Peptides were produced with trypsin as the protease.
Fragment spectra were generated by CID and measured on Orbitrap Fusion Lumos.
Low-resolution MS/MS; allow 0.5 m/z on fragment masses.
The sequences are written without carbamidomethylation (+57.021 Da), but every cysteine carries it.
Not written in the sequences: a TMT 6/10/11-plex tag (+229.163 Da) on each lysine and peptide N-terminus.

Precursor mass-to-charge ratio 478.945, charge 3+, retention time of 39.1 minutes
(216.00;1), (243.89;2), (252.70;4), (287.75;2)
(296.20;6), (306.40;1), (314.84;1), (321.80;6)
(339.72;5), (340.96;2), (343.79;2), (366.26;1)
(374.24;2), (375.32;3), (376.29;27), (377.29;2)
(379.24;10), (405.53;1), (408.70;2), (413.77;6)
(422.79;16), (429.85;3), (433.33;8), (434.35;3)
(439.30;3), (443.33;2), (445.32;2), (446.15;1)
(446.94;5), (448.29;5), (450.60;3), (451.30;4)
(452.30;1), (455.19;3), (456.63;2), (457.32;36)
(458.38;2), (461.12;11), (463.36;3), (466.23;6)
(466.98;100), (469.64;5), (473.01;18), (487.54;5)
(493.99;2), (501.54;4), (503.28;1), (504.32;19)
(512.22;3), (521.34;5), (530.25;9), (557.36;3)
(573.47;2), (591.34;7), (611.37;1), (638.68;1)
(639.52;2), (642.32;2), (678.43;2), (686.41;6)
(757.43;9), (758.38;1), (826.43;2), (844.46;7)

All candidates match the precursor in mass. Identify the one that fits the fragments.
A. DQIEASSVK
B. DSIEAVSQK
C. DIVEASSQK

Choice C, DIVEASSQK. For the b and y ions, the match counts are 2 for A, 7 for B and 14 for C.

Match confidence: 0.99
Explained peaks: 457.32 -> b7-18^2, 376.29 -> y1, 504.32 -> y2, 473.01 -> precursor-18^3, 422.79 -> b6^2, 379.24 -> b5^2, 757.43 -> b5, 530.25 -> b8^2, 591.34 -> y3, 844.46 -> b6, 686.41 -> b4, 413.77 -> b6-18^2, 296.20 -> y3^2, 466.23 -> b7^2, 339.72 -> y4^2, 252.70 -> y2^2, 375.32 -> y5^2, 557.36 -> b3, 678.43 -> y4, 377.29 -> y1 M+1, 758.38 -> b5 M+1